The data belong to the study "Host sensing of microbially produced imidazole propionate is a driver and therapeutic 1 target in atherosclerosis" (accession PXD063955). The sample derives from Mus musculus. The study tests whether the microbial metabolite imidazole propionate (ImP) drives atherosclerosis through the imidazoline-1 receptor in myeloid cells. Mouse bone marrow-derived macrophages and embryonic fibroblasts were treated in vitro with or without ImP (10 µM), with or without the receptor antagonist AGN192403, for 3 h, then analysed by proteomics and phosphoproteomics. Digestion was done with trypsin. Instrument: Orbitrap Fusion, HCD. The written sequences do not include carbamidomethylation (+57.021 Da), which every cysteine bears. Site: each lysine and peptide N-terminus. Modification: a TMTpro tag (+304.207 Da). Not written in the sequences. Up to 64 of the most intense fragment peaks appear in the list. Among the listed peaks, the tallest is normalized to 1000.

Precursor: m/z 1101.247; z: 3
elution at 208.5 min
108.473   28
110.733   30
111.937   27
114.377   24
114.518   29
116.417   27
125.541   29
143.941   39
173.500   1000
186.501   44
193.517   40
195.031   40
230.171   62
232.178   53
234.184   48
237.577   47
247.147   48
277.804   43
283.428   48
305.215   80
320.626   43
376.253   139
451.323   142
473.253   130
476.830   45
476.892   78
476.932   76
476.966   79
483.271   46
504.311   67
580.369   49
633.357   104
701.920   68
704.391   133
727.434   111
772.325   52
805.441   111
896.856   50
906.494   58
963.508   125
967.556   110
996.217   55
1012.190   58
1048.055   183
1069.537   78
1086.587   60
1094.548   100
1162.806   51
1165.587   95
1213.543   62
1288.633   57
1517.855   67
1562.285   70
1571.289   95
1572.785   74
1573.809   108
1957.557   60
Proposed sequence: AQEATTGMAFEETIDENKFEK, probability 0.99
Chemical formula: C126[13C]21H232N28[15N]6O48S
Explained intensity: 30%
Bond coverage: 14 of 20
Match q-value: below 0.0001
Protein: 17S U2 SnRNP complex component HTATSF1 (Htatsf1, Q8BGC0)
Position in protein: 414-434
Protein's organism: Mus musculus
Neutral mass: 3300.719 Da
Fragment ions: y1 at 451.323 | b1 at 376.253 | b4 at 704.391 | b7 at 963.508 | y3 at 727.434 | b5 at 805.441 | b3 at 633.357 | b8 at 1094.548 | b9 at 1165.587 | tag ion at 305.215 | y6^2 at 701.920 | y7 at 1517.855 | b2 at 504.311 | b6 at 906.494 | y2 at 580.369